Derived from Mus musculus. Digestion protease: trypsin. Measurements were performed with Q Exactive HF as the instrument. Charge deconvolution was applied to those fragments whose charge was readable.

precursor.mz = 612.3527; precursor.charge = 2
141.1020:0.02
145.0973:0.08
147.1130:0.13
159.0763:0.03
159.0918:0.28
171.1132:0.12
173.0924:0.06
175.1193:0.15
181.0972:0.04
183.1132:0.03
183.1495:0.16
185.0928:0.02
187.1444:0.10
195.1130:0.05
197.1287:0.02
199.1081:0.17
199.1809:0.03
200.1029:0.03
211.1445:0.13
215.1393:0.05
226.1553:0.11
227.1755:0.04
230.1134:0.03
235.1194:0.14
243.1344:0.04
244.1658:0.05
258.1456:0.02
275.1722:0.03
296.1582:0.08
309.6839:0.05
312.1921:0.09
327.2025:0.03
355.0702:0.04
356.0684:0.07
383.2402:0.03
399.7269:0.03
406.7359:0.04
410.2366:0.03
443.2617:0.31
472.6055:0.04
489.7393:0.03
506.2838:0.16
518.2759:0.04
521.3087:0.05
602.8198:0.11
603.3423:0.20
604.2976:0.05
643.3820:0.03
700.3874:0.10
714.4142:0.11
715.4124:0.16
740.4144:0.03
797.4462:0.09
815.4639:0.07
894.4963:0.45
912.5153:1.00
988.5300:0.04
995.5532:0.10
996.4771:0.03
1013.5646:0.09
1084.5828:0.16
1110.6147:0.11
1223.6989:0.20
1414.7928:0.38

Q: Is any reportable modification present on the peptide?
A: No, none.

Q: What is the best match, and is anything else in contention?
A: LPTPTASLPAQK
Assignment confidence: 0.99

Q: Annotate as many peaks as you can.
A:
y1 147.1130
y2 275.1722
y4 443.2617
y6 643.3820
y7 714.4142
y8 815.4639
y9 912.5153
y10 1013.5646
y11 1110.6147
b2 211.1445
b3 312.1921
y2-NH3 258.1456
y8-H2O 797.4462
y10-H2O 995.5532
a2 183.1495
p 1223.6989
int. TA-CO 145.0973
int. AS 159.0763
int. PT-CO 171.1132
int. TA 173.0924
int. PT-H2O 181.0972
int. PT 199.1081
int. AQ 200.1029
int. PTP 296.1582

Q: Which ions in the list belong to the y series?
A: y1, y2, y4, y6, y7, y8, y9, y10 and y11.

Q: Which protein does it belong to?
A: WW domain-containing adapter protein with coiled-coil (Wac, Q924H7), residues 291 to 302.

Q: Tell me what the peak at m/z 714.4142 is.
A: m/z 714.4142, ion y7, the last 7 residues (ASLPAQK), charge 1+.